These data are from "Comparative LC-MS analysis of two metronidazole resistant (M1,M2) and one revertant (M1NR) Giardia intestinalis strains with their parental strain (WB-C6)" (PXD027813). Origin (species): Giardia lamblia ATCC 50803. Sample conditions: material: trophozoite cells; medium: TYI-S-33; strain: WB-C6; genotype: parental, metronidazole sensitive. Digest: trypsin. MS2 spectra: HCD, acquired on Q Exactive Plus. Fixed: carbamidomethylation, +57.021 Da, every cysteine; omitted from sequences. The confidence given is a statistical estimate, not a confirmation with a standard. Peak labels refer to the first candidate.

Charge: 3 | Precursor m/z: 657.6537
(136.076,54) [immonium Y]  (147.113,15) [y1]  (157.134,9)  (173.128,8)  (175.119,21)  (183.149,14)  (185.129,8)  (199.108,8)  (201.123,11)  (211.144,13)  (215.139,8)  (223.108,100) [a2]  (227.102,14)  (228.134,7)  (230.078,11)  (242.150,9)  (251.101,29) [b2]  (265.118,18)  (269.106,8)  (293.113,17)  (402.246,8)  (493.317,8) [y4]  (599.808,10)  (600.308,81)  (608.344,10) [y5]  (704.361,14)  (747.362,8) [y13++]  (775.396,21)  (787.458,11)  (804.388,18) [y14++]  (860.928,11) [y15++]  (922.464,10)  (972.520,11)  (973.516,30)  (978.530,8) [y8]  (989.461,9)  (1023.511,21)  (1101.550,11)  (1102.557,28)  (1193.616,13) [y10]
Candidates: {"SYLNDNASQEQIDAFKK": 0.99}
PTMs: none | Calculated mass: 1969.9381 Da | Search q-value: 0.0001 | Protein match: Uncharacterized protein (GL50803_0016312, A8BZ88) | Protein's organism: Giardia intestinalis | Observed mass: 1969.939 Da